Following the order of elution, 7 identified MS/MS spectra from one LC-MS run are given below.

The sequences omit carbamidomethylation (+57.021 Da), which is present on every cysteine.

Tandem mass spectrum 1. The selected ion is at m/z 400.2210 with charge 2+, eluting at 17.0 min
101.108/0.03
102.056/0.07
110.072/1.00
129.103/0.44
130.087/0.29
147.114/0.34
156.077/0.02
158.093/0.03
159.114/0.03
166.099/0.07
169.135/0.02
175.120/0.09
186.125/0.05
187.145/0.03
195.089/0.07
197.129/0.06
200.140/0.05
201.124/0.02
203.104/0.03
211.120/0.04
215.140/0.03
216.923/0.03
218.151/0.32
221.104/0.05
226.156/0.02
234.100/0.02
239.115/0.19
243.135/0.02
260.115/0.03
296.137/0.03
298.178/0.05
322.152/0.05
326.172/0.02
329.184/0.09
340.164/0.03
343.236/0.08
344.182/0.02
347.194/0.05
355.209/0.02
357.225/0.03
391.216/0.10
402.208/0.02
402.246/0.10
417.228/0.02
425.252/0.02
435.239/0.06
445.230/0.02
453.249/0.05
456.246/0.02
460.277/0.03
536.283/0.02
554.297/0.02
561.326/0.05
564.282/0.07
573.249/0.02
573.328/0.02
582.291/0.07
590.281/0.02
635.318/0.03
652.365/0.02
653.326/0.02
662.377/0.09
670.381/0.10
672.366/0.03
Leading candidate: HTTIEAK
Probability: 99%
Other possibilities: none close
PTMs: none | Neutral mass: 798.427 Da | Residues the ladder does not order: none
Marked peaks:
110.07 → imm H
129.10 → y1-H2O
147.11 → y1
218.15 → y2
130.09 → y1-NH3
239.12 → b2
391.22 → prec-H2O++
662.38 → y6
329.18 → y3-H2O
564.28 → b5-H2O
582.29 → b5
102.06 → imm E
435.24 → b4-H2O
197.13 → internal TI-H2O
347.19 → y3
200.14 → y2-H2O
453.25 → b4
561.33 → y5
221.10 → b2-H2O
322.15 → b3-H2O
211.12 → a2
215.14 → internal TI
187.15 → internal TI-CO
203.10 → internal TT
340.16 → b3
635.32 → b6-H2O
101.11 → imm K
460.28 → y4
554.30 → a5
243.14 → internal IE
201.12 → y2-NH3
326.17 → internal TIE-H2O
344.18 → internal TIE
653.33 → b6
425.25 → a4
445.23 → internal TTIE

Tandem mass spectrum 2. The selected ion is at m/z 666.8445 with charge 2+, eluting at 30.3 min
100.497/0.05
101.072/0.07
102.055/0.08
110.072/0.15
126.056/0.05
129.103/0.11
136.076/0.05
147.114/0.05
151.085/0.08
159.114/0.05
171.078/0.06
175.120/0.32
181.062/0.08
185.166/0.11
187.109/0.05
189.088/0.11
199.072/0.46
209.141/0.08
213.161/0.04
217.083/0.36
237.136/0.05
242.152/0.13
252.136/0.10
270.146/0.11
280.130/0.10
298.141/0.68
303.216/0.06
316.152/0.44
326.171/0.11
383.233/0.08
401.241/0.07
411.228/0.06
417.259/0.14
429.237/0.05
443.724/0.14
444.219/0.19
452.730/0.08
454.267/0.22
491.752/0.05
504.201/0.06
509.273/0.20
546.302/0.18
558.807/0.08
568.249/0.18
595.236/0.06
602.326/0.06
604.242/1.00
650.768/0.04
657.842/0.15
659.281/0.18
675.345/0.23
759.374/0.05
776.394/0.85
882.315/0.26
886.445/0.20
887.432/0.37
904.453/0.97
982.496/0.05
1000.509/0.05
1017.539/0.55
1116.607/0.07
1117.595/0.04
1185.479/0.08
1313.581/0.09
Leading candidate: ESVIQTEENKR
Probability: 99%
Other possibilities: none close
PTMs: none | Neutral mass: 1331.674 Da | Residues the ladder does not order: none
Marked peaks:
904.45 → y7
776.39 → y6
298.14 → b3-H2O
1017.54 → y8
199.07 → b2-H2O
316.15 → b3
887.43 → y7-NH3
217.08 → b2
175.12 → y1
675.35 → y5
509.27 → y8++
886.45 → y7-H2O
444.22 → y7-NH3++
546.30 → y4
657.84 → prec-H2O++
417.26 → y3
443.72 → y7-H2O++
242.15 → internal IQ
189.09 → a2
185.17 → internal VI-CO
102.06 → a1
452.73 → y7++
558.81 → y9++
1116.61 → y9
101.07 → imm Q
401.24 → a4
303.22 → y2
411.23 → b4-H2O
602.33 → y10++
429.24 → b4
159.11 → internal SV-CO
759.37 → y6-NH3
187.11 → internal SV
1000.51 → y8-NH3
213.16 → internal VI

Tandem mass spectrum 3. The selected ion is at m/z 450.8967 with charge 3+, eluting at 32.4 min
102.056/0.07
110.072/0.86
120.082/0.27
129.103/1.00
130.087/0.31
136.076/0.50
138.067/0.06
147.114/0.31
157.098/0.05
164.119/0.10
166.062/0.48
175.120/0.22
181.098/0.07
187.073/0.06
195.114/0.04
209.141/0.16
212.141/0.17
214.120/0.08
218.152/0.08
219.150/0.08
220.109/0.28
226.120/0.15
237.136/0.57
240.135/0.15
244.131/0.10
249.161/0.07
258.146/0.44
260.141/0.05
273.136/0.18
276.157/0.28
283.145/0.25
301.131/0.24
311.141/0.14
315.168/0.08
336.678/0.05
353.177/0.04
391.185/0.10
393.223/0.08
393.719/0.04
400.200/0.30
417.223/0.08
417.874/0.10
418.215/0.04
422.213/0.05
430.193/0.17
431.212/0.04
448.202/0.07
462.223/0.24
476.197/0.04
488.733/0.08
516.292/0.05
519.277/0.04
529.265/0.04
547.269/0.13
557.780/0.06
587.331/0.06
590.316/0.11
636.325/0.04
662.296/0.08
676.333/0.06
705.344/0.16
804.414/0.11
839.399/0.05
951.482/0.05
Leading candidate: VHYFVDKADEK
Probability: 99%
Other possibilities: none close
PTMs: none | Neutral mass: 1349.668 Da | Residues the ladder does not order: none
Marked peaks:
129.10 → y1-H2O
110.07 → imm H
237.14 → b2
136.08 → imm Y
258.15 → y2-H2O
147.11 → y1
130.09 → y1-NH3
400.20 → b3
276.16 → y2
120.08 → imm F
283.15 → internal YF-CO
301.13 → internal HY
462.22 → y4
273.14 → internal HY-CO
430.19 → internal DKAD
209.14 → a2
705.34 → y6
311.14 → internal YF
547.27 → b4
590.32 → y5
804.41 → y7
244.13 → internal DK
391.19 → y3
417.87 → y10+++
315.17 → internal DKA
448.20 → internal HYF
102.06 → imm E
557.78 → y9++
187.07 → internal AD
951.48 → y8
519.28 → a4
529.27 → b4-H2O
353.18 → y6++

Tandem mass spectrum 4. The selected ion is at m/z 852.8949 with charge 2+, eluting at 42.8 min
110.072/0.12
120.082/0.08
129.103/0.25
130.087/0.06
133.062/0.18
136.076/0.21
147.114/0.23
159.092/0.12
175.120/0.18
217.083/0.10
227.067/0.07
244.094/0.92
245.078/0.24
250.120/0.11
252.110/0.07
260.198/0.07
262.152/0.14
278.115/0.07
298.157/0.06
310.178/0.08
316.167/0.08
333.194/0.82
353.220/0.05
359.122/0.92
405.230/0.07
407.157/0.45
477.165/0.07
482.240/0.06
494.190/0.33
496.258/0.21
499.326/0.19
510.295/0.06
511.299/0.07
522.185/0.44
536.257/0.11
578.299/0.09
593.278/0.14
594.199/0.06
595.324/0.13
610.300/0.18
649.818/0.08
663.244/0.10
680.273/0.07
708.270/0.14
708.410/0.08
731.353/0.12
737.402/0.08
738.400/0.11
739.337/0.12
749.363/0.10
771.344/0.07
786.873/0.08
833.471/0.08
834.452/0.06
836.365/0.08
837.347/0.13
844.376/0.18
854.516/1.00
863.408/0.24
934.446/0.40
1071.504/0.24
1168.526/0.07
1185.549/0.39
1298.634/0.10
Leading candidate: DQYINHANSQEVMR
Probability: 99%
Other possibilities: none close
PTMs: none | Neutral mass: 1703.775 Da | Residues the ladder does not order: D1-Q2, S9-E11, V12-M13
Marked peaks:
244.09 → b2
407.16 → b3
934.45 → y8
1185.55 → y10
863.41 → y7
1071.50 → y9
136.08 → imm Y
175.12 → y1
844.38 → prec-NH3++
593.28 → y10++
110.07 → imm H
731.35 → y12++
536.26 → y9++
1298.63 → y11
749.36 → y6
649.82 → y11++
786.87 → y13-NH3++
405.23 → y3
771.34 → b6
227.07 → b2-NH3
1168.53 → y10-NH3

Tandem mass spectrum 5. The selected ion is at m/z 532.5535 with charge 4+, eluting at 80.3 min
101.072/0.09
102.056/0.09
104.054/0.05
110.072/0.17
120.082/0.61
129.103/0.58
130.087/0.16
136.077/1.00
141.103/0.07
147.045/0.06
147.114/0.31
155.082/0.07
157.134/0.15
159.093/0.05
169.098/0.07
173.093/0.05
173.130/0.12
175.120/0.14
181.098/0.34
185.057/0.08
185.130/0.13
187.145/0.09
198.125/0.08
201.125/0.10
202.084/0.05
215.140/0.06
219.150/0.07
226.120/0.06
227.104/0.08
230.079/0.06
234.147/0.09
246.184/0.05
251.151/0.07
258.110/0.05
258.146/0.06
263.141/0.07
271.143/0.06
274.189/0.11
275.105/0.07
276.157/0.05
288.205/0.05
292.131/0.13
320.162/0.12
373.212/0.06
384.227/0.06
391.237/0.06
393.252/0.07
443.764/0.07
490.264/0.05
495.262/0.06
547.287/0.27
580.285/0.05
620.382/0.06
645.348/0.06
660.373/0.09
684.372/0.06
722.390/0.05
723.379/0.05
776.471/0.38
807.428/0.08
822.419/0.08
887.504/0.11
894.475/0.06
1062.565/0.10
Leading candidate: IAEGVKPEIKPASFLGSEVR
Probability: 90%
Other possibilities: none close
PTMs: none | Neutral mass: 2126.185 Da | Residues the ladder does not order: I1-A2, E3-K10, P11-A12, S13-F14, S17-E18
Marked peaks:
120.08 → imm F
547.29 → y5
157.13 → a2
175.12 → y1
185.13 → b2
274.19 → y2
1062.57 → y10
660.37 → y6
102.06 → imm E
258.15 → internal LGS
384.23 → internal KPAS
894.48 → y8
490.26 → y4
258.11 → internal AEG

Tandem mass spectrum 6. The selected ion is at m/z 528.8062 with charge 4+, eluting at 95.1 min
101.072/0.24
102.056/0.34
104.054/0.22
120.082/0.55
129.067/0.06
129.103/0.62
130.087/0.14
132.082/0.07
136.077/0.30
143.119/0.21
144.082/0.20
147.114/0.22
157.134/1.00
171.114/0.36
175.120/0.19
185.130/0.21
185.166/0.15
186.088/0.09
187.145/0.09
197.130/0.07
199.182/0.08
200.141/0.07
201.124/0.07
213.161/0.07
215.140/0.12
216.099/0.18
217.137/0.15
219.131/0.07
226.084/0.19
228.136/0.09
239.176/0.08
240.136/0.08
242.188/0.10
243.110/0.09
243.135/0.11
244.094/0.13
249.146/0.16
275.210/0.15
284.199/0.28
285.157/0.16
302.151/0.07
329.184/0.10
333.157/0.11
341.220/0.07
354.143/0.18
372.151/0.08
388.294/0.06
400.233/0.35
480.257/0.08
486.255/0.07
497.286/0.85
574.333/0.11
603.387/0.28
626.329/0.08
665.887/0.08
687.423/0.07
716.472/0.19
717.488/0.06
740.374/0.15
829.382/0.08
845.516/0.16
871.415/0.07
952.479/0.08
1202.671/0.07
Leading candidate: AIENQIIKDELEISQIKK
Probability: 99%
Other possibilities: none close
PTMs: none | Neutral mass: 2111.196 Da | Residues the ladder does not order: A1-I2, E3-I7, D9-L11, S14-Q15
Marked peaks:
157.13 → a2
129.10 → y1-H2O
102.06 → imm E
603.39 → y5
101.07 → imm Q
147.11 → y1
185.13 → b2
716.47 → y6
354.14 → internal ENQ-H2O
845.52 → y7
275.21 → y2
130.09 → y1-NH3
329.18 → internal ISQ
372.15 → internal ENQ
665.89 → y11++
1202.67 → y10
388.29 → y3

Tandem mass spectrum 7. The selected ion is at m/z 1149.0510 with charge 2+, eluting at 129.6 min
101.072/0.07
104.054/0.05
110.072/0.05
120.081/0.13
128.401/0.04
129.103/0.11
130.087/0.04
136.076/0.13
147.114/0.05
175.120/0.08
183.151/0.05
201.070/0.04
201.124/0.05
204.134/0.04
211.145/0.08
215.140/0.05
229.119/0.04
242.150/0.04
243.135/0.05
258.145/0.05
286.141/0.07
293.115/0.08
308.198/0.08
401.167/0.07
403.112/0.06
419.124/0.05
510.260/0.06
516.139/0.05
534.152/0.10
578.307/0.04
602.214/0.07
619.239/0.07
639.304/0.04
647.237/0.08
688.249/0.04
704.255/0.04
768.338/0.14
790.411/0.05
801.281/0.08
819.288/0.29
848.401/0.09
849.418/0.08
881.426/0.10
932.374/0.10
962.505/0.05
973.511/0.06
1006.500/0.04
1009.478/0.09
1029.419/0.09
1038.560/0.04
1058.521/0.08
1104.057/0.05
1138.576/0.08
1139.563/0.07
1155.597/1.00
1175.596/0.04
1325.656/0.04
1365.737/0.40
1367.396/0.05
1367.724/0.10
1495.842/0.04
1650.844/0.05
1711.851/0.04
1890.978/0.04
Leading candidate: MGDDDLGDIPIPPISDEELQK
Probability: 99%
Other possibilities: none close
PTMs: none | Neutral mass: 2296.087 Da | Residues the ladder does not order: M1-D4, P13-I14, S15-Q20
Marked peaks:
1155.60 → y10
1365.74 → y12
819.29 → b8
129.10 → y1-H2O
932.37 → b9
534.15 → b5
848.40 → y7
1029.42 → b10
1058.52 → y9
801.28 → b8-H2O
211.15 → internal IP
1138.58 → y10-NH3
308.20 → internal PIP
647.24 → b6
286.14 → internal DLG
619.24 → a6
401.17 → internal DDLG
101.07 → imm Q
403.11 → internal GDDD
510.26 → internal PPISD
243.14 → internal EL
215.14 → internal EL-CO
104.05 → imm M
516.14 → b5-H2O
1650.84 → y15
201.12 → internal IS
419.12 → b4
183.15 → internal IP-CO
147.11 → y1
258.15 → y2-NH3
229.12 → internal DL
242.15 → internal LQ
704.26 → b7
639.30 → internal PPISDE
130.09 → y1-NH3
578.31 → y10++

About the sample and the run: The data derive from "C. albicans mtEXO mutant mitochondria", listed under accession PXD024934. Derived from Candida albicans. Sample details: material: isolated mitochondria; extract: FASP trypsin digest. The proteins had been digested by trypsin. The mass spectrometer used was LTQ Orbitrap Elite, with HCD as the fragmentation method.